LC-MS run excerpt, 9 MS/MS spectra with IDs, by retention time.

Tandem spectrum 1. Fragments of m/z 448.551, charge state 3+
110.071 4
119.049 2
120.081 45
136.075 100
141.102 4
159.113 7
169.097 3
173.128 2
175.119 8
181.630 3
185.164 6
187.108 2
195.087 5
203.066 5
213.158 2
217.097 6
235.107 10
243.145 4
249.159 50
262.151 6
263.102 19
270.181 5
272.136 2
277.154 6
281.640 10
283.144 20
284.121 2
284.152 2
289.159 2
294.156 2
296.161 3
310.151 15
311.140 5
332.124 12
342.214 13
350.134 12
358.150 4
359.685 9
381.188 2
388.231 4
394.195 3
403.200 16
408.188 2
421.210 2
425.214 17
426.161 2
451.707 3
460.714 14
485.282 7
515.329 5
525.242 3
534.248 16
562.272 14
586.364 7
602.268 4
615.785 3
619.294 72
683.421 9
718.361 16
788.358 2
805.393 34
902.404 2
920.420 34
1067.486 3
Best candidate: LYFDSVGHYSR
Certainty: confident, 99%
Mods: none | Neutral mass: 1342.631 Da | Stretches of unproven order: none
Assigned peaks:
110.071 4 immonium H
119.049 2 ?
120.081 45 immonium F
136.075 100 immonium Y
141.102 4 ?
159.113 7 internal SV-CO
169.097 3 internal SV-H2O
173.128 2 ?
175.119 8 y1
181.630 3 ?
185.164 6 ?
187.108 2 internal SV
195.087 5 internal GH
203.066 5 internal DS
213.158 2 ?
217.097 6 ?
235.107 10 internal FD-CO
243.145 4 ?
249.159 50 a2
262.151 6 y2
263.102 19 internal FD
270.181 5 ?
272.136 2 ?
277.154 6 b2
281.640 10 y4²⁺
283.144 20 internal YF-CO
284.121 2 ?
284.152 2 ?
289.159 2 ?
294.156 2 internal VGH
296.161 3 ?
310.151 15 y5²⁺
311.140 5 internal YF
332.124 12 internal FDS-H2O
342.214 13 ?
350.134 12 internal FDS
358.150 4 internal GHY
359.685 9 y6²⁺
381.188 2 internal SVGH
388.231 4 ?
394.195 3 y7-H2O²⁺
403.200 16 y7²⁺
408.188 2 y3-NH3
421.210 2 ?
425.214 17 y3
426.161 2 ?
451.707 3 y8-H2O²⁺
460.714 14 y8²⁺
485.282 7 ?
515.329 5 ?
525.242 3 y9-H2O²⁺
534.248 16 y9²⁺
562.272 14 y4
586.364 7 ?
602.268 4 y5-NH3
615.785 3 y10²⁺
619.294 72 y5
683.421 9 ?
718.361 16 y6
788.358 2 ?
805.393 34 y7
902.404 2 y8-H2O
920.420 34 y8
1067.486 3 y9

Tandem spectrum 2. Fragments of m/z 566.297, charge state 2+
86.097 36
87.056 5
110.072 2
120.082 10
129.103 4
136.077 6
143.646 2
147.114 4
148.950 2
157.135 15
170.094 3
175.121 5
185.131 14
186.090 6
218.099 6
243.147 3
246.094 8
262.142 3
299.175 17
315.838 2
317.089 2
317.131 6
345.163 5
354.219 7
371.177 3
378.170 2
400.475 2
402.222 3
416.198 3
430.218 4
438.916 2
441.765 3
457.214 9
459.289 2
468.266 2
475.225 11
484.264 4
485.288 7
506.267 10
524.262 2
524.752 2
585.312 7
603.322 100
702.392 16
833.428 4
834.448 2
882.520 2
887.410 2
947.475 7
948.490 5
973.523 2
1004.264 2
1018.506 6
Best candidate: IANMVPPFDK
Certainty: confident, 99%
Mods: none | Neutral mass: 1130.579 Da | Peptide ends: one end was not made by the enzyme | Stretches of unproven order: P7-F8
Assigned peaks:
86.097 36 immonium L/I
87.056 5 immonium N
110.072 2 ?
120.082 10 immonium F
129.103 4 y1-H2O
136.077 6 ?
143.646 2 ?
147.114 4 y1
148.950 2 ?
157.135 15 a2
170.094 3 ?
175.121 5 ?
185.131 14 b2
186.090 6 internal AN
218.099 6 internal NM-CO
243.147 3 ?
246.094 8 internal NM
262.142 3 y2
299.175 17 b3
315.838 2 ?
317.089 2 ?
317.131 6 internal ANM
345.163 5 internal NMV
354.219 7 ?
371.177 3 ?
378.170 2 ?
400.475 2 ?
402.222 3 a4
416.198 3 internal ANMV
430.218 4 b4
438.916 2 ?
441.765 3 ?
457.214 9 internal PPFD
459.289 2 ?
468.266 2 ?
475.225 11 ?
484.264 4 ?
485.288 7 ?
506.267 10 y4
524.262 2 ?
524.752 2 ?
585.312 7 y5-H2O
603.322 100 y5
702.392 16 y6
833.428 4 y7
834.448 2 ?
882.520 2 ?
887.410 2 ?
947.475 7 y8
948.490 5 ?
973.523 2 ?
1004.264 2 ?
1018.506 6 y9

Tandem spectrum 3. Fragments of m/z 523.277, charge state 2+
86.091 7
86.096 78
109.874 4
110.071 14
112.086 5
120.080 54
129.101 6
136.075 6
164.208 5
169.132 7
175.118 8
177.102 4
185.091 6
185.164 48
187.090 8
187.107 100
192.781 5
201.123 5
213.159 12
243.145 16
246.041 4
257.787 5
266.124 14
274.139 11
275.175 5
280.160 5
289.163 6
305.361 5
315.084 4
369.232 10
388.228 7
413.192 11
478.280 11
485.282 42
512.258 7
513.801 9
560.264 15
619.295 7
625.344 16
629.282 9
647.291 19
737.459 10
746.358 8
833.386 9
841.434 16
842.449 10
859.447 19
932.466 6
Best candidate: IVGAHFFSPA
Certainty: confident, 99%
Mods: none | Neutral mass: 1044.539 Da | Peptide ends: one end was not made by the enzyme | Stretches of unproven order: G3-H5, P9-A10
Assigned peaks:
86.091 7 ?
86.096 78 immonium L/I
109.874 4 ?
110.071 14 immonium H
112.086 5 ?
120.080 54 immonium F
129.101 6 ?
136.075 6 ?
164.208 5 ?
169.132 7 ?
175.118 8 ?
177.102 4 ?
185.091 6 internal SP
185.164 48 a2
187.090 8 ?
187.107 100 y2
192.781 5 ?
201.123 5 ?
213.159 12 b2
243.145 16 ?
246.041 4 ?
257.787 5 ?
266.124 14 internal GAH
274.139 11 y3
275.175 5 ?
280.160 5 ?
289.163 6 ?
305.361 5 ?
315.084 4 ?
369.232 10 ?
388.228 7 ?
413.192 11 internal GAHF
478.280 11 b5
485.282 42 ?
512.258 7 ?
513.801 9 ?
560.264 15 ?
619.295 7 ?
625.344 16 b6
629.282 9 ?
647.291 19 ?
737.459 10 ?
746.358 8 ?
833.386 9 y8
841.434 16 b8-H2O
842.449 10 ?
859.447 19 b8
932.466 6 y9

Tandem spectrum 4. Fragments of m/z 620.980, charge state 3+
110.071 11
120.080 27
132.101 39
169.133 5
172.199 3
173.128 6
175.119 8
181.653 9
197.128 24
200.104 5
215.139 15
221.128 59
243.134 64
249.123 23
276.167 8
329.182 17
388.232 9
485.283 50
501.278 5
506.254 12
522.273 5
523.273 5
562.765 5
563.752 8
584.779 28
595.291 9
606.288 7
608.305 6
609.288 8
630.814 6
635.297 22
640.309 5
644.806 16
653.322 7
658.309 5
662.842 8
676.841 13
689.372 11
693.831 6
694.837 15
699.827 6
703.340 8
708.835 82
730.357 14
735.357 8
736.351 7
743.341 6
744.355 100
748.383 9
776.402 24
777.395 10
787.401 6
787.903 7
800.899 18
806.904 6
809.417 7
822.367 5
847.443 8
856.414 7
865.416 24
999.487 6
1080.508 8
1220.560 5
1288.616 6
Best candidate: TFIEDHISHHAQALEL
Certainty: confident, 99%
Mods: none | Neutral mass: 1859.918 Da | Peptide ends: one end was not made by the enzyme | Stretches of unproven order: T1-F2, I3-H6, S8-H9
Assigned peaks:
110.071 11 immonium H
120.080 27 immonium F
132.101 39 y1
169.133 5 ?
172.199 3 ?
173.128 6 ?
175.119 8 ?
181.653 9 ?
197.128 24 ?
200.104 5 internal AQ
215.139 15 ?
221.128 59 a2
243.134 64 y2-H2O
249.123 23 b2
276.167 8 ?
329.182 17 ?
388.232 9 ?
485.283 50 ?
501.278 5 ?
506.254 12 ?
522.273 5 ?
523.273 5 ?
562.765 5 ?
563.752 8 ?
584.779 28 ?
595.291 9 ?
606.288 7 ?
608.305 6 ?
609.288 8 b10²⁺
630.814 6 ?
635.297 22 ?
640.309 5 ?
644.806 16 b11²⁺
653.322 7 ?
658.309 5 ?
662.842 8 ?
676.841 13 y12-H2O²⁺
689.372 11 ?
693.831 6 ?
694.837 15 ?
699.827 6 b12-H2O²⁺
703.340 8 ?
708.835 82 b12²⁺
730.357 14 ?
735.357 8 b13-H2O²⁺
736.351 7 ?
743.341 6 b6
744.355 100 b13²⁺
748.383 9 ?
776.402 24 ?
777.395 10 ?
787.401 6 ?
787.903 7 ?
800.899 18 b14²⁺
806.904 6 y14²⁺
809.417 7 ?
822.367 5 ?
847.443 8 ?
856.414 7 b7
865.416 24 b15²⁺
999.487 6 ?
1080.508 8 b9
1220.560 5 ?
1288.616 6 b11

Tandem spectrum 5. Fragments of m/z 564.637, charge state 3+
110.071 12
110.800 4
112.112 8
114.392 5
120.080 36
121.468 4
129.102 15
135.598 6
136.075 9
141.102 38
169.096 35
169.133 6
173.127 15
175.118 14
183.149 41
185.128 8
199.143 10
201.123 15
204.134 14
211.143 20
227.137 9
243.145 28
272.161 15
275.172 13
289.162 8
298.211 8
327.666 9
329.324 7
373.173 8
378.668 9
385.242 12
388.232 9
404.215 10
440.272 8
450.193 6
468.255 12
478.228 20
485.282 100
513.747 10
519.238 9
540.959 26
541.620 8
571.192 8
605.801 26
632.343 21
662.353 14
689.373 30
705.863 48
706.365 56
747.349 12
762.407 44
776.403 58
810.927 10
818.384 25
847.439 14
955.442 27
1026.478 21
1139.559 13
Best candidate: APLSLALAHADIDEAGK
Certainty: confident, 99%
Mods: none | Neutral mass: 1690.889 Da | Peptide ends: one end was not made by the enzyme | Stretches of unproven order: D11-I12, G16-K17
Assigned peaks:
110.071 12 immonium H
110.800 4 ?
112.112 8 ?
114.392 5 ?
120.080 36 ?
121.468 4 ?
129.102 15 y1-H2O
135.598 6 ?
136.075 9 ?
141.102 38 a2
169.096 35 b2
169.133 6 ?
173.127 15 ?
175.118 14 ?
183.149 41 ?
185.128 8 ?
199.143 10 ?
201.123 15 ?
204.134 14 y2
211.143 20 ?
227.137 9 ?
243.145 28 ?
272.161 15 internal SLA
275.172 13 y3
289.162 8 ?
298.211 8 internal LAL
327.666 9 ?
329.324 7 ?
373.173 8 ?
378.668 9 ?
385.242 12 internal LSLA
388.232 9 ?
404.215 10 y4
440.272 8 ?
450.193 6 ?
468.255 12 ?
478.228 20 y9²⁺
485.282 100 ?
513.747 10 y10²⁺
519.238 9 y5
540.959 26 y16³⁺
541.620 8 ?
571.192 8 ?
605.801 26 y12²⁺
632.343 21 ?
662.353 14 y13²⁺
689.373 30 ?
705.863 48 y14²⁺
706.365 56 y14²⁺ isotope
747.349 12 y7
762.407 44 y15²⁺
776.403 58 ?
810.927 10 y16²⁺
818.384 25 y8
847.439 14 ?
955.442 27 y9
1026.478 21 y10
1139.559 13 y11

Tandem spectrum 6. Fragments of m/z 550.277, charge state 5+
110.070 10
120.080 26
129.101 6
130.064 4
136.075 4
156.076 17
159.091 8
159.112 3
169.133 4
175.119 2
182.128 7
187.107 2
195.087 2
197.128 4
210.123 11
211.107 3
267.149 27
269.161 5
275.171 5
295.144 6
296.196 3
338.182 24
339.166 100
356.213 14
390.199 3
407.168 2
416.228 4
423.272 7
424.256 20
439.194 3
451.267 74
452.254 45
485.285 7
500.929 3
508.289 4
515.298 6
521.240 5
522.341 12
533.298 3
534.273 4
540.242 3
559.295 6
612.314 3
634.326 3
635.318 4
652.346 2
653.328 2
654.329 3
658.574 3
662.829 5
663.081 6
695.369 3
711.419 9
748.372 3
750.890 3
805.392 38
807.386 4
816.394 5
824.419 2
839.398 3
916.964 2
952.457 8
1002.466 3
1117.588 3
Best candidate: VSDVHTLYWEQSGKPDGHPVVFLH
Certainty: fairly confident, 90%
Mods: none | Neutral mass: 2746.349 Da | Peptide ends: one end was not made by the enzyme | Stretches of unproven order: V1-S2, D3-Y8, W9-Q11, S12-K14, P15-H18, P19-V20
Assigned peaks:
110.070 10 immonium H
120.080 26 immonium F
129.101 6 ?
130.064 4 ?
136.075 4 immonium Y
156.076 17 y1
159.091 8 immonium W
159.112 3 a2
169.133 4 ?
175.119 2 ?
182.128 7 ?
187.107 2 b2
195.087 2 ?
197.128 4 ?
210.123 11 ?
211.107 3 ?
267.149 27 ?
269.161 5 y2
275.171 5 ?
295.144 6 ?
296.196 3 internal PVV
338.182 24 internal VHT
339.166 100 ?
356.213 14 y6²⁺
390.199 3 ?
407.168 2 internal PDGH
416.228 4 y3
423.272 7 ?
424.256 20 ?
439.194 3 internal SDVH
451.267 74 internal VHTL
452.254 45 ?
485.285 7 ?
500.929 3 ?
508.289 4 ?
515.298 6 y4
521.240 5 ?
522.341 12 ?
533.298 3 ?
534.273 4 ?
540.242 3 ?
559.295 6 y10²⁺
612.314 3 ?
634.326 3 ?
635.318 4 ?
652.346 2 ?
653.328 2 ?
654.329 3 ?
658.574 3 ?
662.829 5 ?
663.081 6 ?
695.369 3 y13²⁺
711.419 9 y6
748.372 3 ?
750.890 3 y14-NH3²⁺
805.392 38 ?
807.386 4 b14-NH3²⁺
816.394 5 ?
824.419 2 ?
839.398 3 ?
916.964 2 y16²⁺
952.457 8 ?
1002.466 3 ?
1117.588 3 y10

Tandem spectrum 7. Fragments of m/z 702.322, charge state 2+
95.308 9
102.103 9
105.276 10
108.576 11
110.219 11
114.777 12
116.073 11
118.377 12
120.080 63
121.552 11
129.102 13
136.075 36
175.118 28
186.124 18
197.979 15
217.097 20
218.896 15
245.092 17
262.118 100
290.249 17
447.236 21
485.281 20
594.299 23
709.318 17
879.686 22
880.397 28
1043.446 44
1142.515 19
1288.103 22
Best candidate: FNVYGNDFGWGK
Certainty: confident, 99%
Mods: none | Neutral mass: 1402.629 Da | Stretches of unproven order: F1-N2, G5-N6, G9-K12
Assigned peaks:
95.308 9 ?
102.103 9 ?
105.276 10 ?
108.576 11 ?
110.219 11 ?
114.777 12 ?
116.073 11 ?
118.377 12 ?
120.080 63 immonium F
121.552 11 ?
129.102 13 y1-H2O
136.075 36 immonium Y
175.118 28 ?
186.124 18 y2-H2O
197.979 15 ?
217.097 20 ?
218.896 15 ?
245.092 17 b2-NH3
262.118 100 b2
290.249 17 ?
447.236 21 y4
485.281 20 ?
594.299 23 y5
709.318 17 y6
879.686 22 ?
880.397 28 y8
1043.446 44 y9
1142.515 19 y10
1288.103 22 ?

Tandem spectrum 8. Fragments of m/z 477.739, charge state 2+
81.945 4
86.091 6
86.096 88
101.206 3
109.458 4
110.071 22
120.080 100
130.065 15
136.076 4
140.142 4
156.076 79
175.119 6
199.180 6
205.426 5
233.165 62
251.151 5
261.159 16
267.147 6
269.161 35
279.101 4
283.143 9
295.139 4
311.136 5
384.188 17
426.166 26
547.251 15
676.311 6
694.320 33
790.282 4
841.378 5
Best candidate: LFFYDLH
Certainty: confident, 99%
Mods: none | Neutral mass: 953.463 Da | Peptide ends: one end was not made by the enzyme | Stretches of unproven order: L1-F2
Assigned peaks:
81.945 4 ?
86.091 6 ?
86.096 88 immonium L/I
101.206 3 ?
109.458 4 ?
110.071 22 immonium H
120.080 100 immonium F
130.065 15 ?
136.076 4 immonium Y
140.142 4 ?
156.076 79 y1
175.119 6 ?
199.180 6 ?
205.426 5 ?
233.165 62 a2
251.151 5 y2-H2O
261.159 16 b2
267.147 6 ?
269.161 35 y2
279.101 4 ?
283.143 9 internal FY-CO
295.139 4 ?
311.136 5 internal FY
384.188 17 y3
426.166 26 internal FYD
547.251 15 y4
676.311 6 y5-H2O
694.320 33 y5
790.282 4 ?
841.378 5 ?

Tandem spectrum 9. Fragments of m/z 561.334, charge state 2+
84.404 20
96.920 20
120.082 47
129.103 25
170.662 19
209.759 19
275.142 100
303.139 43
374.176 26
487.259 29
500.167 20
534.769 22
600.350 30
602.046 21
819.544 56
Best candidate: (+26.02)-FEAIIYVLK
Certainty: fairly confident, 85%
Alternatives: something else (doubtful, 15%)
Mods: an acetaldehyde adduct on the N-terminus | Neutral mass: 1120.653 Da | Stretches of unproven order: F1-E2, Y6-K9
Assigned peaks:
84.404 20 ?
96.920 20 ?
120.082 47 immonium F
129.103 25 y1-H2O
170.662 19 ?
209.759 19 ?
275.142 100 a2
303.139 43 b2
374.176 26 b3
487.259 29 b4
500.167 20 ?
534.769 22 ?
600.350 30 b5
602.046 21 ?
819.544 56 y7

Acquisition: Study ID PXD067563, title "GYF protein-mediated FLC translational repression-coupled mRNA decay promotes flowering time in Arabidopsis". Derived from Arabidopsis thaliana. GFP-Trap immunoprecipitation followed by mass spectrometry was used to identify proteins interacting with the GYF1 protein, which regulates FLC mRNA decay and translation and thereby flowering time in Arabidopsis. One-week-old gyf-1 seedlings complemented with pGYF1-GYF1-GFP were compared with wild-type seedlings lacking the GFP fusion, which served as a background control. Sample details: material: seedlings; time: 1 week old; genotype: wild type; treatment: GFP-Trap pull-down; extract: GFP-Trap immunoprecipitate, on-bead digest. Enzyme: trypsin. Mass spectrometer Orbitrap Eclipse, fragmentation HCD.